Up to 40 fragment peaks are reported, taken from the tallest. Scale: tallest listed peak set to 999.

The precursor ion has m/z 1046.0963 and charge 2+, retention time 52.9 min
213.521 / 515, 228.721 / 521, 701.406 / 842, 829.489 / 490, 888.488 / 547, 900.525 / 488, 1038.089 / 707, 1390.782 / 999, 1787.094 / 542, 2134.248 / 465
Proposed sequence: AANRVNITIHTAKPGMVIGK, 60%; something unlisted, 40%
Peak annotations: 701.406 (y7), 829.489 (y8), 900.525 (y9), 1390.782 (b13)

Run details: The origin of the sample is Bacillus atrophaeus ATCC 9372. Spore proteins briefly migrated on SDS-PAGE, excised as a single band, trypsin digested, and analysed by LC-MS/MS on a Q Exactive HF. Experimental condition: strain: ATCC 9372; material: spores; extract: SDS-PAGE single band, trypsin digest. Digestion enzyme: trypsin. Mass spectrometer used: Q Exactive HF.